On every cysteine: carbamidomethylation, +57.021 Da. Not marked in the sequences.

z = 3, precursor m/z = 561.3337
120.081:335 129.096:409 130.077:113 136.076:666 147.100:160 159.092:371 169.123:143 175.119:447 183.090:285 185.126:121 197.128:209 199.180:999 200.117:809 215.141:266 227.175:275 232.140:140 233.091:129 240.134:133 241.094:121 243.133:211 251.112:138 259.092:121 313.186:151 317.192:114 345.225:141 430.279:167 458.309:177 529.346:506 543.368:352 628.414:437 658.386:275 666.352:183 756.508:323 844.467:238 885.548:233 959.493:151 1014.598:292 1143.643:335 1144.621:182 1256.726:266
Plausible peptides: {"LIAQLEEEKVALLGR": "99%"}
Molecular formula: C75H132N20O23
Theoretical neutral mass: 1680.9774 Da
Matched intensity: 48%
Cleavages seen: 12 of 14
Protein's organism: Mus musculus
Neutral mass: 1680.979 Da
Assigned peaks:
- y1 +R, 175.119
- y2 +G, 232.140
- y3 +L, 345.225
- y4 +L, 458.309
- y5 +A, 529.346
- y6 +V, 628.414
- y7 +K, 756.508
- y8 +E, 885.548
- y9 +E, 1014.598
- y10 +E, 1143.643
- y11 +L, 1256.726
- b2 +LI, 227.175
- a2, 199.180
- internal LE-CO, 215.141
- internal LE, 243.133
- internal EE, 259.092
- internal IAQ, 313.186
Looks chimeric with: YDWDLLAAR (2+), giving y3 317.192, y4 430.279, y6 658.386, y7 844.467, y8 959.493

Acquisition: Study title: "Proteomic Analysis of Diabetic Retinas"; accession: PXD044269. The sample material stems from Mus musculus. Recorded for this sample: strain: C57BL/6J; material: retina; extract: global proteome (no glycan enrichment). The proteins underwent trypsin digestion. MS used: LTQ Orbitrap Velos.